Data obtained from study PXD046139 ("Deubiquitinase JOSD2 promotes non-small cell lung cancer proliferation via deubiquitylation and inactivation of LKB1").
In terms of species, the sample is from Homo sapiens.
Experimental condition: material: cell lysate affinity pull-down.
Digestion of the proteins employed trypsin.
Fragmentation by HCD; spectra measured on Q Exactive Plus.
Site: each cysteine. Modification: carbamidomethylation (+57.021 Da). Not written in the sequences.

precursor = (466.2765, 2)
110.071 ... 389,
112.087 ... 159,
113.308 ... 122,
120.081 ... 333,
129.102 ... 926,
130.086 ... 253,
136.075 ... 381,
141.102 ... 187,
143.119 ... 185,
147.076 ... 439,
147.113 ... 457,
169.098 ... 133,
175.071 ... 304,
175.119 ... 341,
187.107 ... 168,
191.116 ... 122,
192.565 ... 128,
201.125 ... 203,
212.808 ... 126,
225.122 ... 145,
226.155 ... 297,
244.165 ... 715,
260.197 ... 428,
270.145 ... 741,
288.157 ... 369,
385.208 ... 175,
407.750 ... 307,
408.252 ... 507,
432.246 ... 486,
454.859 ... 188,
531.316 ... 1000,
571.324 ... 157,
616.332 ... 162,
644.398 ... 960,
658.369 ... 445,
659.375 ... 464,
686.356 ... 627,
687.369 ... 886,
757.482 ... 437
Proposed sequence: SSLLVGN[+0.9840]LK (secure, 98%)
Formula: C41H74N10O14
Calculated monoisotopic mass: 930.5386 Da
Mass error: -0.2 ppm
Bond coverage: 6 of 8
Species: Homo sapiens
Observed mass: 930.538 Da
Residues the ladder does not order: G6-N7
Marked peaks: 129.102 (y1-H2O), 130.086 (y1-NH3), 147.076 (a2), 147.113 (y1), 175.071 (b2), 260.197 (y2), 270.145 (b3-H2O), 288.157 (b3), 385.208 (internal LVGN[+0.9840]), 432.246 (y4), 531.316 (y5), 644.398 (y6), 757.482 (y7)